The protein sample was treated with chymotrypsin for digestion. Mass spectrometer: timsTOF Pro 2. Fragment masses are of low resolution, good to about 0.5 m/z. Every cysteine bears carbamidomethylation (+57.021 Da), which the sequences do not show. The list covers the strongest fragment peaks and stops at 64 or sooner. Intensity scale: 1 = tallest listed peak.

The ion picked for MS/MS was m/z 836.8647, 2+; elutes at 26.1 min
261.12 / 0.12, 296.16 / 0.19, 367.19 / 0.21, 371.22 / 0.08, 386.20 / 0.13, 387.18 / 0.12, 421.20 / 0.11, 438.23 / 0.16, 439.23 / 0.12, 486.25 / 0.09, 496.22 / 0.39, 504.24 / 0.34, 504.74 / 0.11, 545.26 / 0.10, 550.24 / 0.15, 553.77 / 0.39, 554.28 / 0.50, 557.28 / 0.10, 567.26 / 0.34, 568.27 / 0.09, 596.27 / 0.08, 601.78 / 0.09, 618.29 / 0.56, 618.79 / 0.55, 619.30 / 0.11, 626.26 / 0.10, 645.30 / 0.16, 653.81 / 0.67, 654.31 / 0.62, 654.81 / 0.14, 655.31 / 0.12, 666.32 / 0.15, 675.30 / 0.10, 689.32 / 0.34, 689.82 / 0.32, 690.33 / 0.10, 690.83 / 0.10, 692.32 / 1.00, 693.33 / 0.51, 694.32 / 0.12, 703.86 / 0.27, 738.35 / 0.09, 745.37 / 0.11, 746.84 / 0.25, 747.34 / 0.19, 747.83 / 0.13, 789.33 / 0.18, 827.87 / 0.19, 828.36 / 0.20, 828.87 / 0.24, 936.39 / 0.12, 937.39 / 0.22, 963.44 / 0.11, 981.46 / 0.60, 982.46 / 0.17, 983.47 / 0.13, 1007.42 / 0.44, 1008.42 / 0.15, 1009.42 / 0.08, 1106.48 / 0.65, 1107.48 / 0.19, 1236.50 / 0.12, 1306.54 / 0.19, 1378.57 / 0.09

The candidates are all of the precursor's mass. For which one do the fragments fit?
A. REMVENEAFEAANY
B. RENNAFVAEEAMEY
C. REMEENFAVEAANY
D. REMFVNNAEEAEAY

C

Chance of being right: 99%
Peak labels:
296.16	y2
367.19	y3
438.23	y4
567.26	y5
666.32	y6
675.30	b5
789.33	b6
936.39	b7
1007.42	b8
504.24	b8^2+
1106.48	b9
553.77	b9^2+
618.29	b10^2+
1306.54	b11
653.81	b11^2+
689.32	b12^2+
421.20	y4-NH3
550.24	y5-NH3
981.46	y9-NH3
827.87	parent-H2O^2+
568.27	y5 iso1
982.46	y9-NH3 iso1
1008.42	b8 iso1
1107.48	b9 iso1